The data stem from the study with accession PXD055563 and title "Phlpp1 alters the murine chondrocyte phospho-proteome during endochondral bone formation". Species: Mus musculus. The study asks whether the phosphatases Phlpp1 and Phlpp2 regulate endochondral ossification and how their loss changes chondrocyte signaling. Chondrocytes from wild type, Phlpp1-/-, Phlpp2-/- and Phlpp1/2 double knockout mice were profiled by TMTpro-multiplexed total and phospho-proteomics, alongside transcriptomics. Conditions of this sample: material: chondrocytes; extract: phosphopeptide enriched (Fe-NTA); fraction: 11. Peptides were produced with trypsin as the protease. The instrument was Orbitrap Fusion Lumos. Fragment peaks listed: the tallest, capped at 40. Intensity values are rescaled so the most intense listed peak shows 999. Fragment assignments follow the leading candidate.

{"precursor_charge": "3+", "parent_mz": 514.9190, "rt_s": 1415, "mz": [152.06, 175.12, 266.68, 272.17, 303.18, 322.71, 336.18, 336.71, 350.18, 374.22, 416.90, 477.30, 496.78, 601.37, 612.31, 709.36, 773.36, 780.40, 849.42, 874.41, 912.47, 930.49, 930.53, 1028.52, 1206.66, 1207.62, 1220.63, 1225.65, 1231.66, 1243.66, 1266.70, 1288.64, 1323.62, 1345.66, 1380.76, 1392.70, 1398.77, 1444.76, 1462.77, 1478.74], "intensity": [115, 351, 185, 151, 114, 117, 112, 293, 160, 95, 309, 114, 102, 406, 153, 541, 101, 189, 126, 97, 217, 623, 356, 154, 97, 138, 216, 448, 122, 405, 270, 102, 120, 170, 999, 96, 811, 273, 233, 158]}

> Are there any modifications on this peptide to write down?
Yes. Mods: a TMTpro tag on the N-terminus, phosphorylation on S3 and oxidation on M7.

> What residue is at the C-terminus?
Arginine, written R.

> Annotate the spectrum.
175.12 = y1, 303.18 = y3, 773.36 = y7, 266.68 = b2(2+), 350.18 = b3(2+), 612.31 = y6-CH4SO, 709.36 = y7-CH4SO, 780.40 = y8-CH4SO, 601.37 = b3-H3PO4, 336.71 = b4-H3PO4(2+)

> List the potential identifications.
1. [+304.2071]-ARS[+79.9663]APPM[+15.9949]EGAR (confidence 99%)